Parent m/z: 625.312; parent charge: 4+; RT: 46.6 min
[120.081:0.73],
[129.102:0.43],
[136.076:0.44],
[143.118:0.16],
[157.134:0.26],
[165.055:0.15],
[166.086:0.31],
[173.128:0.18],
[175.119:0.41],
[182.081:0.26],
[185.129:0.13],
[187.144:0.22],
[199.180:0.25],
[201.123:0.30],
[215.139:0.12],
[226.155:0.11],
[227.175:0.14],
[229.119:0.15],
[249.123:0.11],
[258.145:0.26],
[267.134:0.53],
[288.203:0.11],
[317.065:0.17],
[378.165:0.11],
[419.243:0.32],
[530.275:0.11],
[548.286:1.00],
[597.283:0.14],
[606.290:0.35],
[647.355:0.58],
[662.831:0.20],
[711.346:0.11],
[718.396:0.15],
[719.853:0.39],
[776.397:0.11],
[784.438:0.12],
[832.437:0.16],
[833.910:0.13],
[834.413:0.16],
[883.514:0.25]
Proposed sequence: KPMEISGTHTEINLDNAVEMIR
Probability: 99%
Elemental formula: C105H176N30O36S2 | Calculated mass: 2497.2305 Da | Intensity explained: 53% | Bonds covered: 12 of 21 | Protein: NAD(P) transhydrogenase, mitochondrial (Nnt, Q61941) | Species: Mus musculus | Termini: one end was not made by the enzyme
Matched peaks: y1 +R (175.119) | y2 +I (288.203) | y3 +M (419.243) | y4 +E (548.286) | y5 +V (647.355) | y6 +A (718.396) | y7 +N (832.437) | b2 +KP (226.155) | b11++ (606.290) | b12++ +I (662.831) | b13++ +N (719.853) | b14++ +L (776.397) | b15++ +D (833.910) | y4-H2O (530.275) | b11-H2O++ (597.283) | b13-NH3++ (711.346) | int(IS-CO) (173.128) | int(IS) (201.123) | int(LD) (229.119) | int(ISG) (258.145) | b15++ M+1 (834.413)

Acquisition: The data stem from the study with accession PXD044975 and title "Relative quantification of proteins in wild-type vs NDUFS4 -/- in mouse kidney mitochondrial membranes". The material is from Mus musculus. The study examines how loss of complex I subunit NDUFS4, in a mouse model of Leigh syndrome, affects complex I structure, assembly and function. This dataset gives label-free relative quantification of proteins in kidney mitochondrial membranes from wild-type and ndufs4 knockout littermates, with repeated injections of one sample per genotype. Experimental condition: material: kidney mitochondrial membranes; genotype: Ndufs4 knockout (-/-); health: Leigh syndrome model; time: age 4-5 weeks. Cleavage enzyme: trypsin. MS2 spectra: HCD, acquired on Q Exactive HF.